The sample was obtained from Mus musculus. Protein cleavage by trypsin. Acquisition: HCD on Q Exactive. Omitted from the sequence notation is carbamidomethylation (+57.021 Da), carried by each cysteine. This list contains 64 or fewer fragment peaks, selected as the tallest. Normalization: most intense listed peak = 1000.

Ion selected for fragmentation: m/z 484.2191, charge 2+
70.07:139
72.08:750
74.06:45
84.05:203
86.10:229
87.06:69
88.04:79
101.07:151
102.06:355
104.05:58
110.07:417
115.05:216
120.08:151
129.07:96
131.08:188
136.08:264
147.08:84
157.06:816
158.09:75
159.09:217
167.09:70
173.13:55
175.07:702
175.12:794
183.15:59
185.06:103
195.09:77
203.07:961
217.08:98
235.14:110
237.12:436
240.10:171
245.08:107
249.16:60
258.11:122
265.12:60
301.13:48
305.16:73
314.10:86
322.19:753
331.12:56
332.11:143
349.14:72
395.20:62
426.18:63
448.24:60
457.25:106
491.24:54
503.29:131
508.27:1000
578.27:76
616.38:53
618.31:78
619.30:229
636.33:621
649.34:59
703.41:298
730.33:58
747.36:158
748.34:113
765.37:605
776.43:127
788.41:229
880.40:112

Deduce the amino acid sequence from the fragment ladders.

The precursor, m/z 484.2191 with charge state 2+, has neutral mass 966.424 Da.

Starting from water plus a proton (19.018), the y series reads from the C-terminus:
y1 175.12: +156.10 = R
y2 322.19: +147.07 = F
y3 508.27: +186.08 = W
y4 636.33: +128.06 = Q
y5 765.37: +129.04 = E
y6 880.40: +115.03 = D
From the end of the y ladder to the whole peptide (MH+): 87.03 = S

b series | from N-terminus | start H+ (1.007):
b2 203.07: +202.06 = a mass that would fit A + M, or D + S
b3 332.11: +129.04 = E

The assignment is SDEQWFR, and calculation gives its mass as 966.420 Da.

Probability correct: 99%
Marked peaks: y1 +R = 175.12, y2 +F = 322.19, y3 +W = 508.27, y4 +Q = 636.33, y5 +E = 765.37, y6 +D = 880.40, b2 +SD = 203.07, b3 +E = 332.11, y1-NH3 = 158.09, y2-NH3 = 305.16, y3-NH3 = 491.24, y4-H2O = 618.31, y4-NH3 = 619.30, y5-H2O = 747.36, y5-NH3 = 748.34, b2-H2O = 185.06, b3-H2O = 314.10, a2 = 175.07, int(DE-CO) = 217.08, int(EQ-H2O) = 240.10, int(DE) = 245.08, int(EQ) = 258.11, E-H2O immonium = 84.05, D immonium = 88.04, Q immonium = 101.07, E immonium = 102.06, F immonium = 120.08, W immonium = 159.09